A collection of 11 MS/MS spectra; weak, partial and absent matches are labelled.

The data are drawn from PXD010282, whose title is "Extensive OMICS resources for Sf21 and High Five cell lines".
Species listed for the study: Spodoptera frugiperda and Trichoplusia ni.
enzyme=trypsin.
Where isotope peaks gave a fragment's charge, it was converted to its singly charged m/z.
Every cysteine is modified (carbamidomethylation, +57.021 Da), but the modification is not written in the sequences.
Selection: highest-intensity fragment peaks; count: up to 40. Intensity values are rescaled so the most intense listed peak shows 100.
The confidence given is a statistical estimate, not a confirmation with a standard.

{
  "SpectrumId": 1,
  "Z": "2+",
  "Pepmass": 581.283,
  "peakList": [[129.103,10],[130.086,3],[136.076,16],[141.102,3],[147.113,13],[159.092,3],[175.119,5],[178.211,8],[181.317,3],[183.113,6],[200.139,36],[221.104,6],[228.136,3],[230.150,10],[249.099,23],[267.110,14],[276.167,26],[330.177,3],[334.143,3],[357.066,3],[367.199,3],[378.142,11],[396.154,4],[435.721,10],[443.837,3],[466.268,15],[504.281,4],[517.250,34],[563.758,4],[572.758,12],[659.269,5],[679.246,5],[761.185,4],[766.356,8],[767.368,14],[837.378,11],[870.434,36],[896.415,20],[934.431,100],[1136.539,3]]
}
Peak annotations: y1 +R 175.119 | y2 +T 276.167 | y4 +LD 504.281 | y7 +AM[Oxidation]D 837.378 | y8 +P 934.431 | b2 +NL 228.136 | y8-CH4SO 870.434 | a2 200.139 | int PAM[Oxidation]DLD 659.269
Peptide: NLPAM[Oxidation]DLDTR
Chance of being right: 95%
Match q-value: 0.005; Precursor neutral mass: 1160.551 Da

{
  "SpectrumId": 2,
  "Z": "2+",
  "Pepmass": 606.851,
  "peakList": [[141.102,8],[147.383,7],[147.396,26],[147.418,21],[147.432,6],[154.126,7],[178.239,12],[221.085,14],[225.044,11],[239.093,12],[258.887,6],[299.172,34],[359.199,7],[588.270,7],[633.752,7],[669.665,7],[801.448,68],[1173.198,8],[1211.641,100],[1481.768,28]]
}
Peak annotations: y8 801.448 | b3 +VAQ 299.172
Peptide: VAQLPAASAEKK
Chance of being right: 60%
Precursor neutral mass: 1211.687 Da

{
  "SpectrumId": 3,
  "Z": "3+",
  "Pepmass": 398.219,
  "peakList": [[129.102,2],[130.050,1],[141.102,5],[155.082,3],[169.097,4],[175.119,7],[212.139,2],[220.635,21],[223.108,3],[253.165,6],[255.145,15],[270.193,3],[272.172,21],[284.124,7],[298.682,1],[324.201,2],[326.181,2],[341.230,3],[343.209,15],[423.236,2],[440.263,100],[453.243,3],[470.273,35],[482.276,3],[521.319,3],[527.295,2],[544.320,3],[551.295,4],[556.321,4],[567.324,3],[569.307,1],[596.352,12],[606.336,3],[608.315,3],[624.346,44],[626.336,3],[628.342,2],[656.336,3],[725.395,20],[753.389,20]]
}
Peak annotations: y1 +R 175.119 | y2 +P 272.172 | y3 +A 343.209 | y4 +P 440.263 | y4++ 220.635 | y5 +E 569.307 | b2 +LR 270.193 | b3 +A 341.230 | b4 +E 470.273 | b5 +P 567.324 | b6 +G 624.346 | b7 +E 753.389 | y2-NH3 255.145 | y3-NH3 326.181 | y4-NH3 423.236 | y5-H2O 551.295 | y6-H2O 608.315 | b2-NH3 253.165 | b3-NH3 324.201 | b4-NH3 453.243 | b6-H2O 606.336 | a6 596.352 | a7 725.395 | int PA-CO 141.102 | int PG 155.082 | int PA 169.097 | int EPG 284.124
Peptide: LRAEPGEPAPR
Chance of being right: 99%
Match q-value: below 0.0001; Precursor neutral mass: 1191.635 Da

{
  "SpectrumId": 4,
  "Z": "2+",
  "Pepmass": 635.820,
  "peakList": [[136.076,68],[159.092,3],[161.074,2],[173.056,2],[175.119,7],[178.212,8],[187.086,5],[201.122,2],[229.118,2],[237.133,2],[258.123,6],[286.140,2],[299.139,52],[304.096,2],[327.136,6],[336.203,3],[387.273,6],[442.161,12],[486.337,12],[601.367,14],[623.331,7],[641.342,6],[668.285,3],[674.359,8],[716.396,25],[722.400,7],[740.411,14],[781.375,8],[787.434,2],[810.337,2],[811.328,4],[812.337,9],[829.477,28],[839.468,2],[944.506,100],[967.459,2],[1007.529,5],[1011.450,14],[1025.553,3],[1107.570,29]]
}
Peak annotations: y1 +R 175.119 | y3 +VI 387.273 | y4 +V 486.337 | y5 +D 601.367 | y6 +D 716.396 | y7 +L 829.477 | y8 +D 944.506 | y9 +Y 1107.570 | b2 +YY 327.136 | b3 +D 442.161 | a2 299.139 | int DL-CO 201.122 | int DL 229.118 | imm Y 136.076
Peptide: YYDLDDVVIR
Chance of being right: 99%
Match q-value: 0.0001; Precursor neutral mass: 1269.625 Da

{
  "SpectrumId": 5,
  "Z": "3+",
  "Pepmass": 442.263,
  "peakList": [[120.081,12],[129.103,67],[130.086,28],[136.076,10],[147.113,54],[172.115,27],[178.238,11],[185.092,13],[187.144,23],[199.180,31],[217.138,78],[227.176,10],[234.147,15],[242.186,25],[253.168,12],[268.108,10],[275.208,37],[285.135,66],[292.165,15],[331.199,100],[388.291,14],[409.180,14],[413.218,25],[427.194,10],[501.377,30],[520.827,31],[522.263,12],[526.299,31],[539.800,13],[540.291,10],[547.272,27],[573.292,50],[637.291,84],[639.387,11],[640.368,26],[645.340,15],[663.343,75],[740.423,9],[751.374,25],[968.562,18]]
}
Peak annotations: y1 +K 147.113 | y2 +K 275.208 | y3 +L 388.291 | y4 +I 501.377 | y9++ 520.827 | b2 +FH 285.135 | y1-H2O 129.103 | y1-NH3 130.086 | int PQNS 427.194 | imm F 120.081
Peptide: FHPQNSLILKK
Chance of being right: 99%
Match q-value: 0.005; Precursor neutral mass: 1323.767 Da

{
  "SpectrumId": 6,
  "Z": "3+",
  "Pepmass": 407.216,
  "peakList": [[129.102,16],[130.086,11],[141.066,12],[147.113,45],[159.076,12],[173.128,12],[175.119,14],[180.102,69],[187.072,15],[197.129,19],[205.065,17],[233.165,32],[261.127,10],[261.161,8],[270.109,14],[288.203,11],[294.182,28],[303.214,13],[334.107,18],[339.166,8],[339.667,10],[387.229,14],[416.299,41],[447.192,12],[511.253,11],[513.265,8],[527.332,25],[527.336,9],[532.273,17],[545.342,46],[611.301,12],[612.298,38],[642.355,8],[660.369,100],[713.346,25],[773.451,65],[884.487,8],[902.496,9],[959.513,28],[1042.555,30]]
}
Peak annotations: y1 +K 147.113 | y2 +R 303.214 | y3 +L 416.299 | y4 +E 545.342 | y5 +D 660.369 | y6 +I 773.451 | y6++ 387.229 | y7 +E 902.496 | y8 +G 959.513 | b2 +LM[Oxidation] 261.127 | b4 +GE 447.192 | y1-H2O 129.102 | y1-NH3 130.086 | y4-H2O 527.332 | y5-H2O 642.355 | y7-H2O 884.487 | y9-CH4SO 1042.555 | b2-CH4SO 197.129 | b6-CH4SO 611.301 | int GE-CO 159.076 | int GE 187.072 | int M[Oxidation]G 205.065 | int M[Oxidation]GE 334.107
Peptide: LM[Oxidation]GEIDELRK
Chance of being right: 99%
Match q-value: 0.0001; Precursor neutral mass: 1218.626 Da

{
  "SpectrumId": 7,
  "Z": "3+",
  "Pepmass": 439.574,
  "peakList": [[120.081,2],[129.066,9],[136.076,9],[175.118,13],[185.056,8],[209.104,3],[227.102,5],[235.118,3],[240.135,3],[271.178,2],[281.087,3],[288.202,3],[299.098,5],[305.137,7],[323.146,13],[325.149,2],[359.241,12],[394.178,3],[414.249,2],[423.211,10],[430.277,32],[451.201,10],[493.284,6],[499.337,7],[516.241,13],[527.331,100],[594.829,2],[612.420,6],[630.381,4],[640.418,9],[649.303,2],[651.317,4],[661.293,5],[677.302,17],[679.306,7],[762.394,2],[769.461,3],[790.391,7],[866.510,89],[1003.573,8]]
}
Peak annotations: y1 +R 175.118 | y2 +L 288.202 | y3 +A 359.241 | y4 +A 430.277 | y5 +P 527.331 | y6 +L 640.418 | y7 +E 769.461 | y8 +P 866.510 | y9 +H 1003.573 | y11++ +NA 594.829 | b2 +GA 129.066 | b5 +NAH 451.201 | b7 +PE 677.302 | b8 +L 790.391 | y2-NH3 271.178 | y9-H2O++ 493.284 | a5 423.211 | a7 649.303 | a8 762.394 | int AH 209.104 | int PE 227.102 | int HP 235.118 | int PAA 240.135 | int NAH 323.146
Peptide: GANAHPELPAALR
Chance of being right: 99%
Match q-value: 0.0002; Precursor neutral mass: 1315.700 Da

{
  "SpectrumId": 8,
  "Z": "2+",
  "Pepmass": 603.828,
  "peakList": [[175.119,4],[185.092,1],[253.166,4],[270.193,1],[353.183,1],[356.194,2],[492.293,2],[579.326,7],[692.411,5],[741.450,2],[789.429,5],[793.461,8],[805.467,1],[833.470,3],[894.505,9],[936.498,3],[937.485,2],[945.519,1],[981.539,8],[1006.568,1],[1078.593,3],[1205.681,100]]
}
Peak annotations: y1 +R 175.119 | y4 +GFI 492.293 | y5 +S 579.326 | y6 +L 692.411 | y7 +T 793.461 | y8 +T 894.505 | y9 +S 981.539 | y10 +P 1078.593 | y2-H2O 270.193
Peptide: AGPSTTLSGFIR
Chance of being right: 99%
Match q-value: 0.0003; Precursor neutral mass: 1205.641 Da

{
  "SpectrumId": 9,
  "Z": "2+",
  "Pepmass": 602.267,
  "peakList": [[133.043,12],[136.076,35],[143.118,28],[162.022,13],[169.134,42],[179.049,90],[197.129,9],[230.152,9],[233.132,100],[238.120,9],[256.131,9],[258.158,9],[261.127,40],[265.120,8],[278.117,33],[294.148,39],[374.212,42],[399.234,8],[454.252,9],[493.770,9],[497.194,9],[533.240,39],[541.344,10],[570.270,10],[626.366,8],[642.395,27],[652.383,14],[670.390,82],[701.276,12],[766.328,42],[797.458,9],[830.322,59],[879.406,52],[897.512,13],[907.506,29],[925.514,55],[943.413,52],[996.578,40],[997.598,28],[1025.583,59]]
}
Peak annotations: y2 +M[Oxidation]K 294.148 | y5 +YED 701.276 | y6 +E 830.322 | y7 +I 943.413 | b2 +M[Oxidation]L 261.127 | b3 +I 374.212 | y2-CH4SO 230.152 | y6-CH4SO 766.328 | y7-CH4SO 879.406 | b2-CH4SO 197.129 | a2 233.132 | precursor-CH4SO++ 570.270 | imm Y 136.076
Peptide: M[Oxidation]LIEYEDM[Oxidation]K
Chance of being right: 99%
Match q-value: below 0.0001; Precursor neutral mass: 1202.519 Da

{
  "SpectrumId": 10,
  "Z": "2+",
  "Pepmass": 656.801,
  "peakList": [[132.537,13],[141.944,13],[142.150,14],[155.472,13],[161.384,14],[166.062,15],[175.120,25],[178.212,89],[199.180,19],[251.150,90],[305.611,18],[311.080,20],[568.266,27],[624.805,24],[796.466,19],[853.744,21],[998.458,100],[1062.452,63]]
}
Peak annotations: y1 +R 175.120 | y9 1062.452 | b2 +LH 251.150 | y9-CH4SO 998.458 | precursor-CH4SO++ 624.805
Peptide: LHNDDM[Oxidation]PALDR
Chance of being right: 60%
Precursor neutral mass: 1311.587 Da

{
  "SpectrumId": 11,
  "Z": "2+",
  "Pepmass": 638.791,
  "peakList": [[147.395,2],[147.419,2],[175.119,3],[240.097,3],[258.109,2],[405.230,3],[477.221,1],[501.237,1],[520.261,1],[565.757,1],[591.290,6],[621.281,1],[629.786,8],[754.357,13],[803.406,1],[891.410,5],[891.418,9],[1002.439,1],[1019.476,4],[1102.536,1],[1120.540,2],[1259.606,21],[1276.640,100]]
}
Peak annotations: y1 +R 175.119 | y3 +MV 405.230 | y4 +D 520.261 | y5 +A 591.290 | y6 +Y 754.357 | y7 +H 891.410 | y8 +Q 1019.476 | b2 +EQ 258.109 | y8-NH3 1002.439 | y8-H2O++ 501.237 | y9-NH3++ 565.757 | b2-H2O 240.097 | precursor-H2O++ 629.786
Peptide: EQQHYADMVR
Chance of being right: 99%
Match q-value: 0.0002; Precursor neutral mass: 1275.567 Da